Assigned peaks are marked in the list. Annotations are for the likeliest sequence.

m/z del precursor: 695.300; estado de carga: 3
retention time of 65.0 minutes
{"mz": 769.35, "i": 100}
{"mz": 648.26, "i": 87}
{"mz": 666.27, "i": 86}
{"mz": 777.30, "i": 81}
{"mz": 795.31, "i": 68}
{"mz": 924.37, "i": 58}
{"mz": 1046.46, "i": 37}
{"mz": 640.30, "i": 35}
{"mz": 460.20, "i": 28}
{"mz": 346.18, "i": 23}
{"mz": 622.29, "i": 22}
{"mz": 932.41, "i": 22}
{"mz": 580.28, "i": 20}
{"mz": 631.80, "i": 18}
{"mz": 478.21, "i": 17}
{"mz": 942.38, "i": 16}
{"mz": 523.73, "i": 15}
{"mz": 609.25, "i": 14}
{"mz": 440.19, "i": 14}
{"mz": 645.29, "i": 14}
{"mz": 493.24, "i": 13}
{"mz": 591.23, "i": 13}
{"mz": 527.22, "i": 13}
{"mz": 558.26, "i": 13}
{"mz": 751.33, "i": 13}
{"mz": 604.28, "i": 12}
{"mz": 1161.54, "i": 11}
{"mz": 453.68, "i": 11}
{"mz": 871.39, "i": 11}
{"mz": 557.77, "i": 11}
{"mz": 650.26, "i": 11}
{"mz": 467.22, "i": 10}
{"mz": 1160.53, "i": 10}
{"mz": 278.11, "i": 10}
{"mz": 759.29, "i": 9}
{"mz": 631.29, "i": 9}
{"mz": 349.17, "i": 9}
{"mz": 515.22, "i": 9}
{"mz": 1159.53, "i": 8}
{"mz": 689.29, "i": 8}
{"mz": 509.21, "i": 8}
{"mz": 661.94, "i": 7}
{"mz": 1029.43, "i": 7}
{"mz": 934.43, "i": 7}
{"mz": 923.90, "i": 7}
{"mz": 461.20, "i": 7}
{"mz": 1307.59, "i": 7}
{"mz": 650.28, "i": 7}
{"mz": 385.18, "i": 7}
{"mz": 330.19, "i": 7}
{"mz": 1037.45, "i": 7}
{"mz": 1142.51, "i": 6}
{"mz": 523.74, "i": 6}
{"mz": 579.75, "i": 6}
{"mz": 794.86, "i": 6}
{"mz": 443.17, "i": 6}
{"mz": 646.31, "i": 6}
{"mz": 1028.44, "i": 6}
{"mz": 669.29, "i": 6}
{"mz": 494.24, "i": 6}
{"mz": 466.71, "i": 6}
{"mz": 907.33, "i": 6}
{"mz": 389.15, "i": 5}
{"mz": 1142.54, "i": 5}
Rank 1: unknown

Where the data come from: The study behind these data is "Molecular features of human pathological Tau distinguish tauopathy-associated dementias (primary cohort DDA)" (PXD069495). Biological source: Homo sapiens. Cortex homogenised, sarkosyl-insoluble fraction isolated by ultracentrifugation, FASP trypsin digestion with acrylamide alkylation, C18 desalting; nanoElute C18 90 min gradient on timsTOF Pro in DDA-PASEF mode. Conditions of this sample: material: cerebral cortex; clinical group: chronic traumatic encephalopathy; extract: sarkosyl-insoluble fraction. The protease used was trypsin. Spectrometer: timsTOF Pro.